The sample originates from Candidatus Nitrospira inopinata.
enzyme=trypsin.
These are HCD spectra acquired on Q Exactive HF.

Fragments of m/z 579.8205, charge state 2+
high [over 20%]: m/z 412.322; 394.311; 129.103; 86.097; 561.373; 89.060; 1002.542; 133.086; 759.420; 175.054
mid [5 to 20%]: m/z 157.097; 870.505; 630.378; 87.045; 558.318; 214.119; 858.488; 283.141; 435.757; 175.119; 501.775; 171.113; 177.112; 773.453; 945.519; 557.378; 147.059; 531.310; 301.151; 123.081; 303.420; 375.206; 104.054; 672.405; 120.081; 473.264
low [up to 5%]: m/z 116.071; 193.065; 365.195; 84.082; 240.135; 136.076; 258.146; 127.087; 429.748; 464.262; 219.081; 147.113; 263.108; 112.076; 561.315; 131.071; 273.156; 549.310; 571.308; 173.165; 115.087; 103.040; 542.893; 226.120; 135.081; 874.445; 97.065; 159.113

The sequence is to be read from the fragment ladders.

A precursor at m/z 579.8205 with charge 2+ means a neutral mass of 1157.626 Da.

The y series goes from the C-terminus, and its starting value is water plus a proton (19.018):
y1 147.113: +128.095 = K
y3 375.206: +228.093 = a gap that may be D + L/I, or E + V, or M + P, or N + N (this step gives no order)
y4 531.310: +156.104 = R
y5 630.378: +99.068 = V
y6 759.420: +129.042 = E
y7 858.488: +99.068 = V
y8 945.519: +87.031 = S
y9 1002.542: +57.023 = G
Last y ion to whole peptide (MH+): 156.09 = a gap that may be R, or G + V (this step gives no order)

The b-ion series, read from the N-terminus, with a start of 1.007 (one proton):
b(n) 157.097: +156.090 = a gap that may be R, or G + V (this step gives no order)
b(n) 214.119: +57.022 = G
b(n) 301.151: +87.032 = S

Combined: [gap 156.090]GSVEVR[gap 228.093]K. These steps give only the mass of each gap.

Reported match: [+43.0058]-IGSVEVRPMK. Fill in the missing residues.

The gap of 156.090 is [+43.0058]-I, calculated 156.090.
The gap of 228.093 is PM, calculated 228.093.
The peptide's calculated mass is 1157.623 Da.

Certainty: highly likely
Peak annotations: {"84.082": "K-NH3 immonium", "86.097": "L/I immonium", "104.054": "M immonium", "129.103": "a1", "147.113": "y1", "157.097": "b1", "214.119": "b2", "273.156": "a3", "283.141": "b3-H2O", "301.151": "b3", "375.206": "y3", "429.748": "y7++", "464.262": "y8-H2O++", "473.264": "y8++", "501.775": "y9++", "531.310": "y4", "571.308": "p-NH3++", "630.378": "y5", "759.420": "y6", "858.488": "y7", "945.519": "y8", "1002.542": "y9"}